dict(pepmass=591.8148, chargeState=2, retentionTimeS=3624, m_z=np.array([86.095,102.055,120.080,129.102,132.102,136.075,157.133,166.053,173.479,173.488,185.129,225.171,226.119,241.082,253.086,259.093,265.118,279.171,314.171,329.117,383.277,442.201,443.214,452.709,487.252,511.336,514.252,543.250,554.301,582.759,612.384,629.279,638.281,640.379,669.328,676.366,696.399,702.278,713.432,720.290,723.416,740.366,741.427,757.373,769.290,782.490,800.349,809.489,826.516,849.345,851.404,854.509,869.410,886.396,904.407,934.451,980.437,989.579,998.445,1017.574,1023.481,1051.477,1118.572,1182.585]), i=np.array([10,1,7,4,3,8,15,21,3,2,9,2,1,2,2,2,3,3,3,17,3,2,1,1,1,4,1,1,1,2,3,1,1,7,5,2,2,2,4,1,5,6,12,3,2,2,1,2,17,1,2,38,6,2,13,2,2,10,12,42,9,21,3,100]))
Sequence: RLLQETLYM[Oxidation] 99%
Share of listed intensity explained: 44%
Cleavages seen: 6 of 8
Source protein: G2/mitotic-specific cyclin-B2 (CCNB2, O95067)
Protein positions: 181-189
Residues the ladder does not order: R1-L3
Marked peaks: imm(L/I) at 86.095, imm(E) at 102.055, imm(Y) at 136.075, y1 at 166.053, y2-CH4SO at 265.118, y2 at 329.117, b3 at 383.277, y3 at 442.201, b4 at 511.336, y4 at 543.250, a5 at 612.384, b5 at 640.379, a6 at 713.432, b6-H2O at 723.416, b6 at 741.427, y6 at 800.349, a7 at 826.516, b7 at 854.509, a8 at 989.579, b8 at 1017.574
Likely co-fragmented peptide: ALEEADKM[Oxidation]FL, 2+, precursor 591.79. Ions: y1 at 132.102, b2 at 185.129, y2 at 279.171, b3 at 314.171, b4 at 443.214, b5 at 514.252, y4 at 554.301, b6 at 629.279, y5 at 669.328, y6 at 740.366, b7 at 757.373, y7 at 869.410, b8 at 904.407, y8 at 998.445, b9 at 1051.477

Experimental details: Taxon: Homo sapiens. Experimental condition: run type: fraction series; strain: SK-N-MC expressing HLA-A*02:01; material: cells; health: Ewing sarcoma; treatment: untreated; extract: HLA class I peptides (bb7.2 immunoprecipitation); fraction: 6. No protease step here; the peptides were measured undigested. Source instrument: Orbitrap Fusion.